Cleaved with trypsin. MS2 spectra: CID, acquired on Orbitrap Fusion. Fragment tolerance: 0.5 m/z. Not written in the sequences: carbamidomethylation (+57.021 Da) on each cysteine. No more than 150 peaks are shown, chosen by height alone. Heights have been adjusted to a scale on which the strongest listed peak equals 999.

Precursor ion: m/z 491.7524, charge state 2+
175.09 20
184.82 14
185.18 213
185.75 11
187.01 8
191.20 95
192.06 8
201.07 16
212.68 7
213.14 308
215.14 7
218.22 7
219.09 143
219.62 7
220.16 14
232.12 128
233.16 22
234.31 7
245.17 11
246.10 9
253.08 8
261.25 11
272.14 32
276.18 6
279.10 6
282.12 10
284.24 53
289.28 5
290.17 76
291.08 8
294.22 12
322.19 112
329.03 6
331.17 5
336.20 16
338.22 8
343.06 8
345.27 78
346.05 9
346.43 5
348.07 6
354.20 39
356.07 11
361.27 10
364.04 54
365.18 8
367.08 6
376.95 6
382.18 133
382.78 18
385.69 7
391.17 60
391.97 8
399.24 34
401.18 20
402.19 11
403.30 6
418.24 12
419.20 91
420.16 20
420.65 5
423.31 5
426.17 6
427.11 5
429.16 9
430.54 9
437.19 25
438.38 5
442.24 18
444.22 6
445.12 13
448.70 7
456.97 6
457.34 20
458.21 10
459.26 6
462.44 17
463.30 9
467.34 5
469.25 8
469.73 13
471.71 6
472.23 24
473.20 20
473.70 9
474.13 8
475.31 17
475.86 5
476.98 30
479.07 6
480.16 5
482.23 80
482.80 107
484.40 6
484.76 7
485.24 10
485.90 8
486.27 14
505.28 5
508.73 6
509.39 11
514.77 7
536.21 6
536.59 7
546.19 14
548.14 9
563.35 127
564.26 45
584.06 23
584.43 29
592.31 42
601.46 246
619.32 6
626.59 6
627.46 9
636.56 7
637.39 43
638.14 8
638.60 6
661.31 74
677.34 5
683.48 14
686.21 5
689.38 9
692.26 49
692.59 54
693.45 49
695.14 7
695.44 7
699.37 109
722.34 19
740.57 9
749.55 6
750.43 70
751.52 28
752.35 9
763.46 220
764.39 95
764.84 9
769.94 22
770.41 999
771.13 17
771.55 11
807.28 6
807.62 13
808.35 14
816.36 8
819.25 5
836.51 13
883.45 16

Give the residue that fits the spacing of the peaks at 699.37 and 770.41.
With a residue mass of 71.04, alanine (A) matches the gap of 71.04.

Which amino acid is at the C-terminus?
Arginine, i.e. R.

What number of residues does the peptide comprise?
The peptide is 8 residues long.

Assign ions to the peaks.
y2 +FR at 322.19, y3 +D at 437.19, y4 +F at 584.43, y5 +D at 699.37, y6 +A at 770.41, b2 +VI at 213.14, b3 +A at 284.24, b4 +D at 399.24, b6 +FD at 661.31, y3-H2O at 419.20, a2 at 185.18, p-H2O^2 at 482.80, y3 isotope at 438.38

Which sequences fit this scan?
VIADFDFR
Certainty: secure

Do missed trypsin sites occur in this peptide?
No site was missed.

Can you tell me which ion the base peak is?
The ion y6 gives the peak at m/z 770.41; it corresponds to the last 6 residues (ADFDFR), charge 1+.

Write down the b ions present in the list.
b2, b3, b4 and b6.